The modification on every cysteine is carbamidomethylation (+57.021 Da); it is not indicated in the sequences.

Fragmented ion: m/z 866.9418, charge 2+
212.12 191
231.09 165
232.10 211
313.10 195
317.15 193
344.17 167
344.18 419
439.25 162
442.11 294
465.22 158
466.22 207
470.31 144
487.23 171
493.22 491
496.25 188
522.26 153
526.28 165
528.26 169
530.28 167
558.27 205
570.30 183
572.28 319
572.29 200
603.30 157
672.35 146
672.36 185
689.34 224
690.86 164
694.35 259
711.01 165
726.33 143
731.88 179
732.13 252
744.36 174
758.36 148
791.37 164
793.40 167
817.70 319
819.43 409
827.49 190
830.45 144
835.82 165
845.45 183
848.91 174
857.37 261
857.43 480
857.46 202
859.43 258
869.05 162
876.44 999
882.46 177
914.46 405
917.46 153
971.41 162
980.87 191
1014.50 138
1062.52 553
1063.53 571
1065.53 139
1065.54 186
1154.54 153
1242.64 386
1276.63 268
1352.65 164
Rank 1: TEIIDVWGPSISYPR [confident]
PTMs: none
Molecular formula: C80H121N19O24
Calculated mass: 1731.8832 Da
Precursor error: -8.2 ppm
Bond coverage: 7 of 14
Measured neutral mass: 1731.869 Da
Residues whose order the peaks leave open: T1-I3, P9-I11, S12-R15
Assignments:
ion	m/z
y_4	522.26
y_7 +PSI	819.43
y_8 +G	876.44
y_9 +W	1062.52
y_11 +DV	1276.63
b_3 +TEI	344.18
b_5 +ID	572.29
b_7 +VW	857.43
b_8 +G	914.46
y_8-NH3	859.43
b_4-H2O	439.25
y_9 isotope	1063.53

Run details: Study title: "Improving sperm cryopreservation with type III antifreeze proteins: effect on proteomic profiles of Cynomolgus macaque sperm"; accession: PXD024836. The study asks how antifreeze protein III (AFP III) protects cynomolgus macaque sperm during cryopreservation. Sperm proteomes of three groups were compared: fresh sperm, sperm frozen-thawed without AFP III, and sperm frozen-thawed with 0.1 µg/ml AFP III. Experimental condition: organism: Macaca fascicularis; material: sperm. Enzymatic digestion was performed using trypsin. Mass spectrometer: timsTOF Pro.